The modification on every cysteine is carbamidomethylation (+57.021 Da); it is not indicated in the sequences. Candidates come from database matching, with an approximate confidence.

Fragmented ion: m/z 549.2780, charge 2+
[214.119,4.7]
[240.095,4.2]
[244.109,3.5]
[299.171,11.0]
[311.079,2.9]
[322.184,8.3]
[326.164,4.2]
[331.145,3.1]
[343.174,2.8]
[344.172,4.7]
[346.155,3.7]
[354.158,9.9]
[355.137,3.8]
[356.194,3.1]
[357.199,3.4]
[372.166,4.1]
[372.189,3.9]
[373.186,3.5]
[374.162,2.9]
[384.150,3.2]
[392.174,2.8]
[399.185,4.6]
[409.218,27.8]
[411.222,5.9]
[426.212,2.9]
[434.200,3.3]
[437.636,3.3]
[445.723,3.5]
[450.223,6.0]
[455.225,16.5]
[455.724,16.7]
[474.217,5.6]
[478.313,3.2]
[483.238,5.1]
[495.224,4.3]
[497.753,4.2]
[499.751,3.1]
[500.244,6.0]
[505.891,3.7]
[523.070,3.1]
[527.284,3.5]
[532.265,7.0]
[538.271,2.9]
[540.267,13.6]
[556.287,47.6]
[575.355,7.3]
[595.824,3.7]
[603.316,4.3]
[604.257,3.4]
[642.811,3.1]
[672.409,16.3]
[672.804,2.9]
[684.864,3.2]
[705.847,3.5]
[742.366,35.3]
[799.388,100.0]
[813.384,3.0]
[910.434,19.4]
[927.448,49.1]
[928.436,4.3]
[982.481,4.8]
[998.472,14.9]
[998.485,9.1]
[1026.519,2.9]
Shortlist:
- VAQGWFSFR | confident
Elemental formula: C53H72N14O12; Monoisotopic mass: 1096.5454 Da; Bonds covered: 7 of 8; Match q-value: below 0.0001; Protein match: LacI-family transcriptional regulator (CCNA_02132, A0A0H3C9V7); Position in protein: 218-226; Order not shown by the fragments: F8-R9
Peaks accounted for:
[214.119,4.7] (unknown)
[240.095,4.2] (unknown)
[244.109,3.5] (GW internal)
[299.171,11.0] (b3)
[311.079,2.9] (unknown)
[322.184,8.3] (y2)
[326.164,4.2] (unknown)
[331.145,3.1] (unknown)
[343.174,2.8] (unknown)
[344.172,4.7] (unknown)
[346.155,3.7] (unknown)
[354.158,9.9] (unknown)
[355.137,3.8] (unknown)
[356.194,3.1] (b4)
[357.199,3.4] (unknown)
[372.166,4.1] (QGW internal)
[372.189,3.9] (unknown)
[373.186,3.5] (unknown)
[374.162,2.9] (unknown)
[384.150,3.2] (unknown)
[392.174,2.8] (unknown)
[399.185,4.6] (unknown)
[409.218,27.8] (y3)
[411.222,5.9] (unknown)
[426.212,2.9] (unknown)
[434.200,3.3] (unknown)
[437.636,3.3] (unknown)
[445.723,3.5] (unknown)
[450.223,6.0] (unknown)
[455.225,16.5] (y7-H2O++)
[455.724,16.7] (y7-H2O++ 13C)
[474.217,5.6] (unknown)
[478.313,3.2] (unknown)
[483.238,5.1] (unknown)
[495.224,4.3] (unknown)
[497.753,4.2] (unknown)
[499.751,3.1] (y8++)
[500.244,6.0] (unknown)
[505.891,3.7] (unknown)
[523.070,3.1] (unknown)
[527.284,3.5] (unknown)
[532.265,7.0] (unknown)
[538.271,2.9] (y4-H2O)
[540.267,13.6] (precursor-H2O++)
[556.287,47.6] (y4)
[575.355,7.3] (unknown)
[595.824,3.7] (unknown)
[603.316,4.3] (unknown)
[604.257,3.4] (unknown)
[642.811,3.1] (unknown)
[672.409,16.3] (unknown)
[672.804,2.9] (unknown)
[684.864,3.2] (unknown)
[705.847,3.5] (unknown)
[742.366,35.3] (y5)
[799.388,100.0] (y6)
[813.384,3.0] (unknown)
[910.434,19.4] (unknown)
[927.448,49.1] (y7)
[928.436,4.3] (unknown)
[982.481,4.8] (unknown)
[998.472,14.9] (unknown)
[998.485,9.1] (y8)
[1026.519,2.9] (unknown)

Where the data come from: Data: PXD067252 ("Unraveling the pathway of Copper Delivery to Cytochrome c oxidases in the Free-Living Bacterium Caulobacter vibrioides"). Organism of origin: Caulobacter vibrioides NA1000. Sample conditions: strain: NA1000; material: whole cells. Proteins were cut into peptides with trypsin. Spectra were acquired on timsTOF Pro.